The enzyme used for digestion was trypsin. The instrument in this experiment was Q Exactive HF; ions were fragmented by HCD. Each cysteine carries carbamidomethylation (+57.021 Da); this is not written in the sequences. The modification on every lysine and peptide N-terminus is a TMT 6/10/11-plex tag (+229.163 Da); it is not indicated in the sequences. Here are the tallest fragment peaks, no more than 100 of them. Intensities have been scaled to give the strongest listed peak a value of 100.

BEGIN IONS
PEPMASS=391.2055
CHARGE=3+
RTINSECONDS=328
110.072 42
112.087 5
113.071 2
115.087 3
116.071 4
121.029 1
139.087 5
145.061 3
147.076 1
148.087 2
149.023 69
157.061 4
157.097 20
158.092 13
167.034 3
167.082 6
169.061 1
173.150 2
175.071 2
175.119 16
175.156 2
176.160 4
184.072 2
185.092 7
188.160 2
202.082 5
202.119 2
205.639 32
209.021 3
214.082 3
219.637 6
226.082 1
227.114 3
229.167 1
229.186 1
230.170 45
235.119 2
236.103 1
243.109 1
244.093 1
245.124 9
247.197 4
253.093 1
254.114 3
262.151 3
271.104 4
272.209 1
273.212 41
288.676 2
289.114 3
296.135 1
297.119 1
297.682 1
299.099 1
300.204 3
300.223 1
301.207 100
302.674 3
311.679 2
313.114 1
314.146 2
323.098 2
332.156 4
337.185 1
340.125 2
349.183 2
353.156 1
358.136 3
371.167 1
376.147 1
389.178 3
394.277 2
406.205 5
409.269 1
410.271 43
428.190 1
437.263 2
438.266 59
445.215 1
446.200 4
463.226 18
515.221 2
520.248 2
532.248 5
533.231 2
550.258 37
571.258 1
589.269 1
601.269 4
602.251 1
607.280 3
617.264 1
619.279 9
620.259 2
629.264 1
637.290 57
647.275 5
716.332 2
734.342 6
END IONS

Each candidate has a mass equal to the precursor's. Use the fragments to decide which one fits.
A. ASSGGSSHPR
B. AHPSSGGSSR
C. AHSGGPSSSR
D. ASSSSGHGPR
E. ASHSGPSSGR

Answer: B, AHPSSGGSSR. The number of matched b and y ions is 2 for A, 12 for B, 7 for C, 2 for D and 3 for E.

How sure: very high
Ion assignments:
y1	175.119
y2	262.151
y3	349.183
y4	406.205
y5	463.226
y6	550.258
y7	637.290
y8	734.342
b1	301.207
b2	438.266
b2++	219.637
b4++	311.679
y1-NH3	158.092
y2-NH3	245.124
y3-NH3	332.156
y4-NH3	389.178
y5-H2O	445.215
y5-NH3	446.200
y6-H2O	532.248
y6-NH3	533.231
y7-H2O	619.279
y7-NH3	620.259
y8-H2O	716.332
b4-H2O++	302.674
a1	273.212
a2	410.271
internal SG	145.061
internal SS-CO	147.076
internal SS-H2O	157.061
internal PS-CO	157.097
internal PS-H2O	167.082
internal SS	175.071
internal SGG-H2O	184.072
internal PS	185.092
internal SGG	202.082
internal HP	235.119
internal SSGG	289.114
immonium H	110.072
immonium R-NH3	112.087
tag ion	230.170